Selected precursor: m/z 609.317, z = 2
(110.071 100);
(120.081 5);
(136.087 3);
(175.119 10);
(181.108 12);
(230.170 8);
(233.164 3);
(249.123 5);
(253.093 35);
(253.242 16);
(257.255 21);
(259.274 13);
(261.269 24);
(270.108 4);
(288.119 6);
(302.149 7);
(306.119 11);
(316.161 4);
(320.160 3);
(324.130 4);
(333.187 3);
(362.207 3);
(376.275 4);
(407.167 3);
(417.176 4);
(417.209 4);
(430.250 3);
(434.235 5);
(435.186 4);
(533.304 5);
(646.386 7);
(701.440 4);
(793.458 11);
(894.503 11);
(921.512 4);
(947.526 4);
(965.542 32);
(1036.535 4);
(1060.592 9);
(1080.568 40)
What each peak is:
175.119	y1
333.187	y3
434.235	y4
533.304	y5
646.386	y6
793.458	y7
894.503	y8
965.542	y9
1080.568	y10
253.093	b2
324.130	b3
316.161	y3-NH3
417.209	y4-NH3
947.526	y9-H2O
306.119	b3-H2O
407.167	b4-H2O
249.123	internal TF
270.108	internal DAT-H2O
288.119	internal DAT
302.149	internal ATF-H2O
320.160	internal ATF
362.207	internal TFI
435.186	internal DATF
110.071	Imm-H
120.081	Imm-F
Peptide matches:
- HDATFIVTGTR	high, 99%
Molecular formula: C53H84N16O17
Calculated mass: 1216.6200 Da
Share of listed intensity explained: 71%
Backbone bonds with an ion: 9 of 10
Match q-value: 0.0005
Protein match: UspA domain-containing protein (MGAL_10B072729, A0A8B6GM25)
Location: 102-112
Taxon: Mytilus galloprovincialis
Neutral mass: 1216.619 Da
Stretches of unproven order: G9-T10

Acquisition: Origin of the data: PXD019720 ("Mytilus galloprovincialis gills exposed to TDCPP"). The sample analysed here came from Mytilus galloprovincialis. Experimental condition: run type: fraction series; material: gills; mixed conditions: control, solvent control (acetone) and TDCPP 10 µg/L at 7 and 28 days; extract: high pH reversed-phase peptide fraction; fraction: fraction 2. Protein digestion was performed with trypsin. What were the spectra measured on? LTQ Orbitrap Elite.